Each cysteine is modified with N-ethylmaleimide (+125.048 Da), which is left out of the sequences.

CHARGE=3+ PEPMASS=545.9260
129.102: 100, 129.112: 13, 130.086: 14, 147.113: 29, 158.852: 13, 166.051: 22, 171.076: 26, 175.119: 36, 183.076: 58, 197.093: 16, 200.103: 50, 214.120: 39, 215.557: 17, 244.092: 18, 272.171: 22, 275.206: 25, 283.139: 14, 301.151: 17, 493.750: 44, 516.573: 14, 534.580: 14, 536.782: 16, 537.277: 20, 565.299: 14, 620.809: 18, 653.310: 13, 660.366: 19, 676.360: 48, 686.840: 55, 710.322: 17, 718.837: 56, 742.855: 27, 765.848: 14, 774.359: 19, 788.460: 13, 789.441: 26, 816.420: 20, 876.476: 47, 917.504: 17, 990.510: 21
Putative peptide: AQNEEM[Oxidation]EKDLREK
Match confidence: strong
PTMs: oxidation on M6; Calculated monoisotopic mass: 1634.7570 Da; Bonds covered: 5 of 12; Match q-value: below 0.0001; Residues whose order the peaks leave open: A1-Q2, N3-M6, D9-E12
Fragment assignments:
147.11 y1
660.37 y5
788.46 y6
917.50 y7
718.84 y11++
200.10 b2
129.10 y1-H2O
130.09 y1-NH3
686.84 y11-CH4SO++
710.32 y11-NH3++
774.36 y12-NH3++
183.08 b2-NH3
129.11 R immonium
Looks chimeric with: VNSLSQADKK [z=2] - b2 214.12, y2 275.21, b3 301.15, y6 676.36, y7 789.44, y8 876.48

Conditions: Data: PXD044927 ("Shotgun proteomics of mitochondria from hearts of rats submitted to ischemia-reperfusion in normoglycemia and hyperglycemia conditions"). The analysed material came from Rattus norvegicus. The sample: material: cardiac mitochondria; treatment: ex vivo ischemia-reperfusion; medium: hyperglycemic Krebs-Henseleit buffer. Digested with trypsin. Instrument | Q Exactive HF.